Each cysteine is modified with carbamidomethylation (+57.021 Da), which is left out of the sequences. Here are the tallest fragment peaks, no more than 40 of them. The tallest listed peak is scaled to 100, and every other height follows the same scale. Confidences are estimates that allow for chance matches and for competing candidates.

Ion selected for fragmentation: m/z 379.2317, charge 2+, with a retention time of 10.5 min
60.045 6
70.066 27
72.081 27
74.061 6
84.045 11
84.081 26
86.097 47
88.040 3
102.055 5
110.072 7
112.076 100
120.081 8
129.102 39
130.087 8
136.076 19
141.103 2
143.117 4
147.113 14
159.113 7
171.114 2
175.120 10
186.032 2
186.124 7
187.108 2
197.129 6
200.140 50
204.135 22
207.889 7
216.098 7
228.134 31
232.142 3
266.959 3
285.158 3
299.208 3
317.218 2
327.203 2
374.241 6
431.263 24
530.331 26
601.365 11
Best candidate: NIVINGK (toss-up, 60%) / other (toss-up, 40%)
Neutral mass: 756.449 Da
Matched peaks: 72.081 imm V; 84.081 imm K-NH3; 86.097 imm L/I; 129.102 y1-H2O; 130.087 y1-NH3; 147.113 y1; 186.124 y2-H2O; 187.108 y2-NH3; 200.140 a2; 204.135 y2; 228.134 b2; 285.158 internal ING; 299.208 a3; 327.203 b3; 431.263 y4; 530.331 y5

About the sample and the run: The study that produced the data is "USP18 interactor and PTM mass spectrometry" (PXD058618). Origin (species): Homo sapiens. HEK293T cells transfected with USP18 ± 6HF-ISG15; anti-FLAG IP, SDS-PAGE, USP18 band excised, in-gel trypsin digest, C18 desalting; Easy nLC 1200, EasySpray C18 45 min gradient, Q Exactive HF DDA top15 HCD. Sample details: strain: HEK293T; material: cells (immunoprecipitate gel band); extract: anti-FLAG immunoprecipitation. The protease here was trypsin. Spectra were acquired by HCD fragmentation; the instrument was Q Exactive HF.